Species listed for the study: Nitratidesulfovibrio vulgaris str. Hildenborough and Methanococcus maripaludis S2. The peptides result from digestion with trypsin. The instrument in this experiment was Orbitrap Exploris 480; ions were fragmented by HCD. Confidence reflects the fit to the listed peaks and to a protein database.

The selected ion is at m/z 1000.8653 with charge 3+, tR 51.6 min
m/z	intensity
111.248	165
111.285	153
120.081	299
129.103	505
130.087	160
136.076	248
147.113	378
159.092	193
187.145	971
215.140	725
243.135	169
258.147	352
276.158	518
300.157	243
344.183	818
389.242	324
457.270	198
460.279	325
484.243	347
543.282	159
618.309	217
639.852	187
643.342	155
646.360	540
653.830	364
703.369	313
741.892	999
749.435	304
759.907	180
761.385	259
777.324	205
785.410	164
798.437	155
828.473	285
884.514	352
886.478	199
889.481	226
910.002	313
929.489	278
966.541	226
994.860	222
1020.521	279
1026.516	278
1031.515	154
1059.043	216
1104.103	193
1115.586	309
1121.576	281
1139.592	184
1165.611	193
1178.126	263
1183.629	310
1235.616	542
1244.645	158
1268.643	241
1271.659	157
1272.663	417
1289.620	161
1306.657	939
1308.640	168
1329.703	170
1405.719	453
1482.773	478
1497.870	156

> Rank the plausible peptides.
TIELGEKLDPSIADIVANTMKDWAIEK
P(correct): 98%

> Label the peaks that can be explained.
y1-H2O (129.103); y1-NH3 (130.087); y1 (147.113); immonium W (159.092); a2 (187.145); b2 (215.140); int(IE) (243.135); y2-H2O (258.147); y2 (276.158); int(ELG) (300.157); b3 (344.183); y3 (389.242); b4 (457.270); y4 (460.279); int(PSIAD) (484.243); y10++ (618.309); b12-H2O++ (639.852); b6 (643.342); y5 (646.360); y11++ (653.830); y12++ (703.369); b14++ (741.892); y13++ (759.907); y6 (761.385); b15++ (798.437); b8 (884.514); y24+++ (886.478); y7 (889.481); y25+++ (929.489); prec-H2O+++ (994.860); y8 (1020.521); y19++ (1059.043); y20++ (1115.586); y9 (1121.576); b11-H2O (1165.611); b22++ (1178.126); b11 (1183.629); y10 (1235.616); y23++ (1272.663); y11-NH3 (1289.620); y11 (1306.657); y12 (1405.719); b14 (1482.773)